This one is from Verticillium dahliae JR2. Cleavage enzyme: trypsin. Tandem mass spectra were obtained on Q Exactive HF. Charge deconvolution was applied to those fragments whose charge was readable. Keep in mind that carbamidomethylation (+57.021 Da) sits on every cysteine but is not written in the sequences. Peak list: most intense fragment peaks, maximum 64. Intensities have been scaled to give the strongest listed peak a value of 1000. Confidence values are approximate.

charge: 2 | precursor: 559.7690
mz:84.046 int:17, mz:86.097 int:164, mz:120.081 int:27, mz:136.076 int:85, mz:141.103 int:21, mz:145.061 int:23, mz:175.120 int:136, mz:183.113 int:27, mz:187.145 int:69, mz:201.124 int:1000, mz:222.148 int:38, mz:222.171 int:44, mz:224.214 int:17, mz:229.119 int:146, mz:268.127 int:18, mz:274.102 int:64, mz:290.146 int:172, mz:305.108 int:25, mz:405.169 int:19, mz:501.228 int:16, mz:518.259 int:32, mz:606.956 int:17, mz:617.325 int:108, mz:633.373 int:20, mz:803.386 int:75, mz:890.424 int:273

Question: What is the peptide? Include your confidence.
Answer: {"DISGEVLDDR": "near certain, 99%"}

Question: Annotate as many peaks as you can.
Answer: 175.120: y1; 290.146: y2; 405.169: y3; 518.259: y4; 617.325: y5; 803.386: y7; 890.424: y8; 229.119: b2; 501.228: y4-NH3; 201.124: a2; 145.061: internal-SG; 274.102: internal-SGE; 84.046: Imm-E-H2O; 86.097: Imm-L/I

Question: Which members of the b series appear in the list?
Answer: b2.

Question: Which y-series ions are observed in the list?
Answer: y1, y2, y3, y4, y5, y7 and y8.

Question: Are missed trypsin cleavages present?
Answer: Zero missed sites.

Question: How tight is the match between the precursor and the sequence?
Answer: The calculated m/z is 559.7698, so the error is -1.5 ppm.